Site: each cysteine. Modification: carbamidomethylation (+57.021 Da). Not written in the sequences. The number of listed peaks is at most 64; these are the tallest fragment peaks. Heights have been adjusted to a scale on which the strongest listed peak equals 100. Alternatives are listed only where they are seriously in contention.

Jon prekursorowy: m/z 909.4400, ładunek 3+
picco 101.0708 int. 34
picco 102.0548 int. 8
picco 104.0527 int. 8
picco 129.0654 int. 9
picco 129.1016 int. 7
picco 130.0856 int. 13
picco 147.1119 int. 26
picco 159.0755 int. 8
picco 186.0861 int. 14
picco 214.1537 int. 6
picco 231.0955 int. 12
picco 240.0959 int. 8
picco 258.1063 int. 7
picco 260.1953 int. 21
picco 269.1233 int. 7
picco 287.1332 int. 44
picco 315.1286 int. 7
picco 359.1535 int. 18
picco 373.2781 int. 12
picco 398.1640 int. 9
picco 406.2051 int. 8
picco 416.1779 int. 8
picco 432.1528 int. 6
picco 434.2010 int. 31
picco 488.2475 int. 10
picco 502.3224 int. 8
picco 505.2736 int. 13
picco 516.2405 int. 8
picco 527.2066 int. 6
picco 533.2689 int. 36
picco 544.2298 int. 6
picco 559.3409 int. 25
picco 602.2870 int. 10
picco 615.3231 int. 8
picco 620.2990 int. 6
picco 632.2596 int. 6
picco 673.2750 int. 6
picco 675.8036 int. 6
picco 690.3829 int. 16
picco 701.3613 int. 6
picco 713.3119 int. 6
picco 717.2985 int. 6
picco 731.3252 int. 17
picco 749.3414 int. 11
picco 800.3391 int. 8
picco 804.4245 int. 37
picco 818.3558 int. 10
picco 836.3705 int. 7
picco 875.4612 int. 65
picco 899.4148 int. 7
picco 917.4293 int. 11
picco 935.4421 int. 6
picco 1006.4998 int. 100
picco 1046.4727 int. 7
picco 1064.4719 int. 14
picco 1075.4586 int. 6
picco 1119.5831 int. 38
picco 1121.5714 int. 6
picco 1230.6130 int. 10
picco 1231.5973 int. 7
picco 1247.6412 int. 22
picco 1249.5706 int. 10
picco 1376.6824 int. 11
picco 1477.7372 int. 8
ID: TGQFVSESVEGQTEQIMANMGEILK - 99%
Calculated monoisotopic mass: 2725.2939 Da | Matched intensity: 86% | Bonds covered: 21 of 24 | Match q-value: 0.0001 | Residues the ladder does not order: T1-G2, E10-Q12
Ion assignments: y9+ 1006.50, y8+ 875.46, b3+ 287.13, y10+ 1119.58, y7+ 804.42, b5+ 533.27, immonium Q 101.07, b4+ 434.20, y1+ 147.11, y5+ 559.34, y11+ 1247.64, y2+ 260.20, internal-QTE 359.15, b7-H2O+ 731.33, y6+ 690.38, internal-GQ 186.09, y1-NH3+ 130.09, a5+ 505.27, y3+ 373.28, internal-TE 231.10, b7+ 749.34, y12+ 1376.68, b9-H2O+ 917.43, y11-NH3+ 1230.61, b6-H2O+ 602.29, b12+ 1249.57, b8-H2O+ 818.36, immonium E 102.05, b5-NH3+ 516.24, b2+ 159.08, immonium M 104.05, a4+ 406.21, y4+ 502.32, y13+ 1477.74, internal-EGQT 416.18, internal-EQ-H2O 240.10, y11-H2O++ 615.32, b10-H2O+ 1046.47, y1-H2O+ 129.10, internal-EQ 258.11, internal-EGQ 315.13, b3-H2O+ 269.12, b8+ 836.37, b9+ 935.44, b6+ 620.30, internal-NMGE 432.15

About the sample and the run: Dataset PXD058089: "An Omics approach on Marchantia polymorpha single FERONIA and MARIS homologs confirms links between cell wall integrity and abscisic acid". The sample originates from Marchantia polymorpha. Sample conditions: run type: fraction series; material: thallus with rhizoids; pooled conditions: Tak-1, Tak-2, Mpfer-1, Mpmri-1; extract: strong cation exchange fractionation; fraction: SCX fraction 5. Proteolysis was carried out with trypsin. Acquisition: HCD on Q Exactive Plus.